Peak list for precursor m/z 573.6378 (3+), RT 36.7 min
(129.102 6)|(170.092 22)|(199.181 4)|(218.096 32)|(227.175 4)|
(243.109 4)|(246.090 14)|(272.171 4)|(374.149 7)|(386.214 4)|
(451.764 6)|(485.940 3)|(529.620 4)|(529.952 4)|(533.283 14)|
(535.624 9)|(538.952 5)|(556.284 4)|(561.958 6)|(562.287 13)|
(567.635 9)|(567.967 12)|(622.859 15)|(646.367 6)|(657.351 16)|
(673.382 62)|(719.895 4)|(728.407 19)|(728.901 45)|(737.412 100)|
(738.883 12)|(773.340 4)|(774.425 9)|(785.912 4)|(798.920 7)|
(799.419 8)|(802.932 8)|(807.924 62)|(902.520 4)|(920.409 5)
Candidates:
1. NMQTTQIKQLFNPR - confident
Calculated mass: 1717.8934 Da
Precursor error: -1.0 ppm
Intensity explained: 66%
Explained peaks: y12++ 737.412, y11++ 673.382, y12-NH3++ 728.901, a2+ 218.096, y12-H2O++ 728.407, y10++ 622.859, b2+ 246.090, y4+ 533.283, p-NH3+++ 567.967, y6+ 774.425, p-H2O+++ 567.635, y13+++ 535.624, y13++ 802.932, b3+ 374.149, y5+ 646.367, y7++ 451.764, y2+ 272.171, y3+ 386.214, y7+ 902.520

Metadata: The sample: run type: standard. Fragmentation by HCD. Origin: chemical peptide synthesis.